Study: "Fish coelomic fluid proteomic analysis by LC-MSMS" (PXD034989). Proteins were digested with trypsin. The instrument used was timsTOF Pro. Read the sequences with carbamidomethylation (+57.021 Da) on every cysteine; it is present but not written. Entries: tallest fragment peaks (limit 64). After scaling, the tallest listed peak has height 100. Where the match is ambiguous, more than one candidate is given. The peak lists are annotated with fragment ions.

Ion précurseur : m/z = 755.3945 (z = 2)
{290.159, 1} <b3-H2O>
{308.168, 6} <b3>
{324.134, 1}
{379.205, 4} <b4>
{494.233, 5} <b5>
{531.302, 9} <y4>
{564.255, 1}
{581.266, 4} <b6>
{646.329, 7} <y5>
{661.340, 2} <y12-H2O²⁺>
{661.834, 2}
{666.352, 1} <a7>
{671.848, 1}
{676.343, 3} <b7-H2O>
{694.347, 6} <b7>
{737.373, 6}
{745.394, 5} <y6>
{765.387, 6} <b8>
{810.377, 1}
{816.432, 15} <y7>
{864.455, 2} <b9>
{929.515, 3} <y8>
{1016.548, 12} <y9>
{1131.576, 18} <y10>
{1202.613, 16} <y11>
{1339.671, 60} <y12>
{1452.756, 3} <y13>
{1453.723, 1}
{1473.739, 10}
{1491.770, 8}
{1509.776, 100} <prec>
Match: GIHADSLAVDWVAR
Certainty: 0.99
PTMs: none; Formula: C67H104N20O20; Monoisotopic mass: 1508.7736 Da; Error: +0.6 ppm; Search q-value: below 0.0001; Protein match: Low-density lipoprotein receptor-related protein 2-like isoform X2 (LOC113072713, A0A6P6MYQ4); Position in protein: 617-630; Observed mass: 1508.774 Da; Residues whose order the peaks leave open: W11-R14